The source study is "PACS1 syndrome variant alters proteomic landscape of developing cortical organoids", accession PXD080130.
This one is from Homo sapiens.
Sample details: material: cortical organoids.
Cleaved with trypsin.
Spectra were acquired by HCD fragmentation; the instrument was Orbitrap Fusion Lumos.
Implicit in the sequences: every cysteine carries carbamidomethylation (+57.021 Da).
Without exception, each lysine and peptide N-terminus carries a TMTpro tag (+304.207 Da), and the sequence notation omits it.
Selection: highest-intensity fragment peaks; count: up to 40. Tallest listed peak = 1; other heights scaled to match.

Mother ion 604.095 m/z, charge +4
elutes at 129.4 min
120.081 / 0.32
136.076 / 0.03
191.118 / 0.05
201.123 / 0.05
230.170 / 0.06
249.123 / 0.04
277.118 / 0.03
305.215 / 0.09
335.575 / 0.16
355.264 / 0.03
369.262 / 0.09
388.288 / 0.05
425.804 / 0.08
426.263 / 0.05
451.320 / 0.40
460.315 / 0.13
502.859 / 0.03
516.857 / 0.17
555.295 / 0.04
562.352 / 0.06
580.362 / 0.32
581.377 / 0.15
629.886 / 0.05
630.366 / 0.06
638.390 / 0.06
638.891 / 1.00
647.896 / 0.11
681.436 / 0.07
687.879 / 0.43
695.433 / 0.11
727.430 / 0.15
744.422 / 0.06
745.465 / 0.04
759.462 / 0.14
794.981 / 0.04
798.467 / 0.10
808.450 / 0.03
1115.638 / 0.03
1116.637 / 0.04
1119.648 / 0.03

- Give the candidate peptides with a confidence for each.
  KIS(ph)LEDIQAFEK
Assignment confidence: 99%

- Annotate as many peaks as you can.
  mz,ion
638.891,b6-98^2
687.879,b6^2
451.320,y1
580.362,y2
120.081,imm F
516.857,b4-98^2
727.430,y3
581.377,b5-98^2
759.462,b8-98^2
460.315,b3-98^2
695.433,b7-98^2
798.467,y4
305.215,whole tag
369.262,b1^2
425.804,b2^2
630.366,b5^2
744.422,b7^2
562.352,y2-18
794.981,b9-98^2
249.123,internal-FE-28
808.450,b8^2
277.118,internal-FE

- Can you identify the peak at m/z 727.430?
  The m/z 727.430 peak is y3, meaning the last 3 residues (FEK), charge 1+.

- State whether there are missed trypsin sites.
  1, located after K1.

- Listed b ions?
  b1, b2, b5, b6, b7 and b8.

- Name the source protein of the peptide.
  DnaJ homolog subfamily C member 9 (DNAJC9, Q8WXX5), residues 107 to 118.